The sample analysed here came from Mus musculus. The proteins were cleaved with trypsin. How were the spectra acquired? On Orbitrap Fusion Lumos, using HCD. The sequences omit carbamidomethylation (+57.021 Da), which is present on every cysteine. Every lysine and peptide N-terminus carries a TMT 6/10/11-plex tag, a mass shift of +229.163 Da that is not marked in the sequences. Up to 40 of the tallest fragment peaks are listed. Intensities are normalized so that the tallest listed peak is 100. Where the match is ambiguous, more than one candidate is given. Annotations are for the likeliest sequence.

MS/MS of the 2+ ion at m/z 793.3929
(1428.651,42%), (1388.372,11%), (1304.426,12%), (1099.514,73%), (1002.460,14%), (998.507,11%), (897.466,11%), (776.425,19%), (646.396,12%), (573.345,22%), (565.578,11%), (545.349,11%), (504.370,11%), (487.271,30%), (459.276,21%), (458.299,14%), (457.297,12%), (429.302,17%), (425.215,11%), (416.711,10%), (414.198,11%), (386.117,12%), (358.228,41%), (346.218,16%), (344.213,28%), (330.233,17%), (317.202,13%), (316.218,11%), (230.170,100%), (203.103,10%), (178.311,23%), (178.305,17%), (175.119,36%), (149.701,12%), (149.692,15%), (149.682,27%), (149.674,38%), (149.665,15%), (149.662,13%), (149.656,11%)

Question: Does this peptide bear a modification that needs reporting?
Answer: Nope.

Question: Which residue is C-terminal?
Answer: R, arginine.

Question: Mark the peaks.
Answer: 175.119 is y1, 425.215 is y3, 1002.460 is y8, 1099.514 is y9, 358.228 is b1, 487.271 is b2, 897.466 is b6, 998.507 is b7, 330.233 is a1, 459.276 is a2, 230.170 is tag ion

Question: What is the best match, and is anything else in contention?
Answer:
  QEPAQNTYYSR, very strong

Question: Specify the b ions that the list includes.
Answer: b1, b2, b6 and b7.

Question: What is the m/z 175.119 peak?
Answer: Assignment for m/z 175.119: y1, i.e. the last residue (R), charge 1+.

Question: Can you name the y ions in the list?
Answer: y1, y3, y8 and y9.